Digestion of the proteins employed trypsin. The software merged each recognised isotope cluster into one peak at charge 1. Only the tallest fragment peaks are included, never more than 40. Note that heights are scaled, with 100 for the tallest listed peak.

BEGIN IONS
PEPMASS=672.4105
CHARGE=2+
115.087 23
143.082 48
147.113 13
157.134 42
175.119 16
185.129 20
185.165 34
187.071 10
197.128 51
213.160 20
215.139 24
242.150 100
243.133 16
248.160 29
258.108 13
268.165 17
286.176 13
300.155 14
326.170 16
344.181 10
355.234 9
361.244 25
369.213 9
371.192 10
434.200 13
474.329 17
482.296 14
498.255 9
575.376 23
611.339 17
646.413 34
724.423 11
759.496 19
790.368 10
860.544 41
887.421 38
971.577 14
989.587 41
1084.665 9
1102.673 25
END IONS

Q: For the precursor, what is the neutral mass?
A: 1342.806 Da, obtained as 2 × (m/z − 1.00728).

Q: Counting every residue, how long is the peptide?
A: 13 amino acid residues.

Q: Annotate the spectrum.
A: a2+ 115.087, b2+ 143.082, y1+ 147.113, internal-LA-CO 157.134, internal-LA 185.129, internal-VL-CO 185.165, internal-TL-H2O 197.128, internal-VL 213.160, internal-TL 215.139, b3+ 242.150, internal-LE 243.133, y2+ 248.160, internal-TLA-H2O 268.165, internal-TLA 286.176, internal-LET-H2O 326.170, internal-LET 344.181, b4+ 355.234, y3+ 361.244, y4+ 474.329, y5+ 575.376, y6+ 646.413, y7+ 759.496, y8+ 860.544, y9-H2O+ 971.577, y9+ 989.587, y10-H2O+ 1084.665, y10+ 1102.673

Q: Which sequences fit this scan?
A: {"AAVLETLATLLTK": "high, 99%"}

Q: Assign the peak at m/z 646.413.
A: m/z 646.413 is y6+: the last 6 residues (ATLLTK), charge 1+.

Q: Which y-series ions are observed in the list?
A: y1, y2, y3, y4, y5, y6, y7, y8, y9 and y10.